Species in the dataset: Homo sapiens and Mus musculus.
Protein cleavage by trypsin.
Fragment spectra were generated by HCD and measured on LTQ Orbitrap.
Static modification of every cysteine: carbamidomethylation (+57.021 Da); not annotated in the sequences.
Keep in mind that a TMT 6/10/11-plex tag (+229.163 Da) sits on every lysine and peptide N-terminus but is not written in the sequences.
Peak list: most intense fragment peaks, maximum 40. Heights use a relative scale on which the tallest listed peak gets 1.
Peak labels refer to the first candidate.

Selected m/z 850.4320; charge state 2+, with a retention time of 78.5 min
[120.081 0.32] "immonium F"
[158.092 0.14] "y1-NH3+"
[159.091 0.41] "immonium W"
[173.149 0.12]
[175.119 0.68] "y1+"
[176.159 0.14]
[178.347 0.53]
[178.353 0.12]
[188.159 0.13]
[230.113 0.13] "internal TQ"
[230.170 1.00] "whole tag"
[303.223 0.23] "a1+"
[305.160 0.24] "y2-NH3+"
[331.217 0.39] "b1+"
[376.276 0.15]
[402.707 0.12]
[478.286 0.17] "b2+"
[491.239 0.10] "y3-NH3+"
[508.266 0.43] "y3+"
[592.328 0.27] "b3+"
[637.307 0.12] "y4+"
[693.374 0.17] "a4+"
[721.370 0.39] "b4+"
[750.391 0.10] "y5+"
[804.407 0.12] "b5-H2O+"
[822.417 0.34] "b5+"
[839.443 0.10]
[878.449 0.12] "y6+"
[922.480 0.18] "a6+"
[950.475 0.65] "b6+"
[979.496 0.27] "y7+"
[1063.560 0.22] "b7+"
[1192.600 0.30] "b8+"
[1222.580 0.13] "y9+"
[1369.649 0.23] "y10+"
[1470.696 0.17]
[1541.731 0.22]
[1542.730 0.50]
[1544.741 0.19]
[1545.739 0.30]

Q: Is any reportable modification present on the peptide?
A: No, none to report.

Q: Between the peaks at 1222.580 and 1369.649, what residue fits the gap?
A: Gap: 147.069 | Match: phenylalanine (F) | Residue mass: 147.068

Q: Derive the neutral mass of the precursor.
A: Evaluating 2 × (m/z − 1.00728) gives 1698.849 Da.

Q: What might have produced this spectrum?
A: TFNETQIEWFR
Match probability: 0.99

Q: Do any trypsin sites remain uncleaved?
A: Zero.

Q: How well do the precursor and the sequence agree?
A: Since the calculated m/z is 850.4357, the error works out to -4.4 ppm.